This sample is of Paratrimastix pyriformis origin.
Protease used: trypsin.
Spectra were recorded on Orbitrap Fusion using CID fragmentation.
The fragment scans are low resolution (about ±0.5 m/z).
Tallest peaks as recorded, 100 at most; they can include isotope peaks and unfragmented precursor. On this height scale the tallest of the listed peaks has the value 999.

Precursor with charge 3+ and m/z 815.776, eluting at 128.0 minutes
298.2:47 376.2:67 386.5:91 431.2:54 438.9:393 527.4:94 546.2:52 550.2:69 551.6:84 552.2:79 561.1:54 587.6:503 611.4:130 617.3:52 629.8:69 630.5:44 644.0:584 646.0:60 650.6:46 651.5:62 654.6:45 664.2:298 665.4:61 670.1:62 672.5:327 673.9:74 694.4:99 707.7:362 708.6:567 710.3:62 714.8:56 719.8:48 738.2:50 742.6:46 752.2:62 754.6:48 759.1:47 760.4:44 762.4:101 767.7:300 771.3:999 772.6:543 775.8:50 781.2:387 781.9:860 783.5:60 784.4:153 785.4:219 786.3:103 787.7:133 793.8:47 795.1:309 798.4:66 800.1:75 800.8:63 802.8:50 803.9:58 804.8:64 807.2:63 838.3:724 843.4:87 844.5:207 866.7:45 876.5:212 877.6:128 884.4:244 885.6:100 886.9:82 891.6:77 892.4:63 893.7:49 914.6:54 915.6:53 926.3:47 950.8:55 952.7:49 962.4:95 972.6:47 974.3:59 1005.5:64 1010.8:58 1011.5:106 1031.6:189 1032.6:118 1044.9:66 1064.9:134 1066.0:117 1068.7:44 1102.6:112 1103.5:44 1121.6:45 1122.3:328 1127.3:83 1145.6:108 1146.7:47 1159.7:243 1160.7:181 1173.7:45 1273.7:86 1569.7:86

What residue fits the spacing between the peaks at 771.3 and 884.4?
Observed 113.1, residue mass 113.1, matched to leucine or isoleucine (L/I).

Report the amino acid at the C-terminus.
R = arginine.

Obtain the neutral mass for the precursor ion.
The m/z less the proton mass (1.00728), all multiplied by 3, is 2444.306 Da.

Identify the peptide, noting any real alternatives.
[TMT6plex]-ALLHPDPEAIGAFLPGADQQR 99%

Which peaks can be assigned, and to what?
386.5 → y7(2+) or a2
431.2 → y3
438.9 → b6(2+)
527.4 → b3
546.2 → y4
551.6 → y10(2+) or b8(2+)
587.6 → b9(2+)
617.3 → y5
644.0 → b10(2+)
672.5 → y13(2+) or b11(2+)
707.7 → b12(2+)
771.3 → y7
772.6 → b13-H2O(2+)
781.9 → b13(2+)
785.4 → y15(2+)
838.3 → b14(2+)
876.5 → b6
877.6 → b6 iso1
884.4 → y8
885.6 → y8 iso1
886.9 → b15(2+)
891.6 → y17(2+)
1031.6 → y9
1032.6 → y9 iso1
1102.6 → b8 or y10
1127.3 → b20-H2O(2+)
1145.6 → a9
1159.7 → y11
1160.7 → y11 iso1
1173.7 → b9
1569.7 → y15